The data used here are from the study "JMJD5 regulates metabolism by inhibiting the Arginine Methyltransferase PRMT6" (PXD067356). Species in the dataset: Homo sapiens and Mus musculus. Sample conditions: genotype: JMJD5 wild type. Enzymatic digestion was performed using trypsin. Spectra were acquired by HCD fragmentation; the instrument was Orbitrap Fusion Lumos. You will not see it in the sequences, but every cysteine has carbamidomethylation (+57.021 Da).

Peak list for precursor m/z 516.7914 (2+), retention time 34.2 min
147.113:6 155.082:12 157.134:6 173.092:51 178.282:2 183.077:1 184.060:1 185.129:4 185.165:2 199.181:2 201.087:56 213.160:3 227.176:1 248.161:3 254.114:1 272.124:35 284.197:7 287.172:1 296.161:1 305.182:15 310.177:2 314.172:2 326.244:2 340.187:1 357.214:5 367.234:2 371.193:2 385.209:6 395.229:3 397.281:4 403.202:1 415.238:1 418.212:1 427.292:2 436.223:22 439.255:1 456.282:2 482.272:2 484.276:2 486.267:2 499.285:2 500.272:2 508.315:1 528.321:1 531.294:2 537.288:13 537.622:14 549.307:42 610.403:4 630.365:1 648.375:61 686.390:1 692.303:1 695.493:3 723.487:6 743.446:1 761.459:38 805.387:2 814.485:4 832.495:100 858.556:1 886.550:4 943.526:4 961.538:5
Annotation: y1 +K (147.113), y2 +T (248.161), y3 +G (305.182), y4 +M (436.223), y5 +L (549.307), y6 +V (648.375), y7 +L (761.459), y8 +A (832.495), y9 +E (961.538), b2 +AE (201.087), b3 +A (272.124), b4 +L (385.209), b5 +V (484.276), y3-H2O (287.172), y4-H2O (418.212), y5-H2O (531.294), y6-H2O (630.365), y7-H2O (743.446), y8-H2O (814.485), y9-H2O (943.526), b2-H2O (183.077), b3-H2O (254.114), a2 (173.092), a4 (357.214), a5 (456.282), internal AL-CO (157.134), internal AL (185.129), internal LV-CO (185.165), internal LV (213.160), internal ALV (284.197), internal EAL-H2O (296.161), internal EAL (314.172), internal LVL (326.244), internal ALVL (397.281), internal LMGT (403.202)
Candidate: AEALVLMGTK, 0.99
PTMs: none
Chemical formula: C45H81N11O14S
Calculated mass: 1031.5685 Da
Backbone bonds with an ion: 9 of 9
Observed mass: 1031.568 Da
Residues the ladder does not order: none